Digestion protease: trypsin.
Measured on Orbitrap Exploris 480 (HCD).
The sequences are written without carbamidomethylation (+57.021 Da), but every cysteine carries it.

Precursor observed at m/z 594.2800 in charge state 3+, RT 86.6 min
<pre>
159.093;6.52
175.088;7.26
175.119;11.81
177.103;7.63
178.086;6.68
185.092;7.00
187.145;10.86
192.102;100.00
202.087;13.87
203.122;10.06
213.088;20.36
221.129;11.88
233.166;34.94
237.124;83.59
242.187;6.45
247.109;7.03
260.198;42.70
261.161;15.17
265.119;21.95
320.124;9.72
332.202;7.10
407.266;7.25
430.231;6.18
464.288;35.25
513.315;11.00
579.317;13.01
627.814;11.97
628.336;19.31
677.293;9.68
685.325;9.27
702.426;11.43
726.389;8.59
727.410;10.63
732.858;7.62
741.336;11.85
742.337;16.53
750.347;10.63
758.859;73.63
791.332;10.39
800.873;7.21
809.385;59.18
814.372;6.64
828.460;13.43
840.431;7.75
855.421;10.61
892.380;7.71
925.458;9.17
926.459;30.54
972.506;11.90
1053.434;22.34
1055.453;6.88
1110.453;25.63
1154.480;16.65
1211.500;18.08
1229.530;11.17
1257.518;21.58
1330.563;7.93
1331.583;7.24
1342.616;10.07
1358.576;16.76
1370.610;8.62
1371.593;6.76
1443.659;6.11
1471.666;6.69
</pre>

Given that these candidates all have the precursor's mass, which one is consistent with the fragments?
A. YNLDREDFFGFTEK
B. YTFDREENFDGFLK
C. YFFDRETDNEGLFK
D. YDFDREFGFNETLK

B; YTFDREENFDGFLK. Matched b and y ions stand at 1 for A, 12 for B, 3 for C and 2 for D.

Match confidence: almost certain, 99%
Explained peaks: {"260.198": "y2", "407.266": "y3", "464.288": "y4", "579.317": "y5", "726.389": "y6", "840.431": "y7", "627.814": "y10^2", "685.325": "y11^2", "758.859": "y12^2", "809.385": "y13^2", "265.119": "b2", "1055.453": "b8", "242.187": "y2-18", "750.347": "y12-17^2", "800.873": "y13-17^2", "247.109": "b2-18", "237.124": "a2", "320.124": "int(FDG)"}